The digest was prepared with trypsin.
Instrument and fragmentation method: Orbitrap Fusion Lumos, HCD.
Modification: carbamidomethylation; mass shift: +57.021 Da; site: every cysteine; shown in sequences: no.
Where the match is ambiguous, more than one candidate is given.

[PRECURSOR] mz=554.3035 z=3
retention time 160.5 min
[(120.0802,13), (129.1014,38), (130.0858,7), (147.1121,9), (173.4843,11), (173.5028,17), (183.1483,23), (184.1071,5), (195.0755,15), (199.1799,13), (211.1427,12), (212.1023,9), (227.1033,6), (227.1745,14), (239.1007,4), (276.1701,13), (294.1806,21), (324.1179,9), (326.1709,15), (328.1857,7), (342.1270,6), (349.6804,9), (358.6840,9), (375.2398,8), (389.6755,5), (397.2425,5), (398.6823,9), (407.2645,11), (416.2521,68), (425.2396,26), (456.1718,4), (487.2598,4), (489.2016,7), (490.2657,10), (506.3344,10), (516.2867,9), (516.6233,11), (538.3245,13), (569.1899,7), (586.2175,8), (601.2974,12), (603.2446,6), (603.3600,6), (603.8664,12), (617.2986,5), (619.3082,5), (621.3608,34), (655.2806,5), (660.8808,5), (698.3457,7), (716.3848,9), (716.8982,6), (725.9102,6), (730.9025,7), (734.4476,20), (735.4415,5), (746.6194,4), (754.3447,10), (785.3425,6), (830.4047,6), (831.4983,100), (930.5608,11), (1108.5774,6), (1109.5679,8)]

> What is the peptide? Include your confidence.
{"NPEN[+0.9840]FKVPLDVIFK": 0.95}

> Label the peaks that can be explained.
{"831.4983": "y7", "416.2521": "y7++", "129.1014": "y1-H2O", "621.3608": "y5", "425.2396": "int(VPLD)", "183.1483": "int(PL-CO)", "294.1806": "y2", "734.4476": "y6", "326.1709": "int(PLD)", "195.0755": "b2-NH3", "120.0802": "immonium F", "538.3245": "int(PLDVI)", "276.1701": "y2-H2O", "211.1427": "int(PL)", "930.5608": "y8", "516.6233": "y13+++ M+1", "407.2645": "y3", "506.3344": "y4", "490.2657": "int(N[+0.9840]FKV)", "516.2867": "y13+++", "324.1179": "b3-NH3", "147.1121": "y1", "212.1023": "b2", "375.2398": "int(FKV)", "586.2175": "b5-NH3", "130.0858": "y1-NH3", "328.1857": "int(LDV)", "603.2446": "b5", "716.8982": "y12-NH3++", "227.1033": "int(PE)", "342.1270": "int(PEN[+0.9840])", "603.3600": "y10++", "830.4047": "b7", "660.8808": "y11++", "184.1071": "a2", "619.3082": "b11-NH3++", "456.1718": "b4"}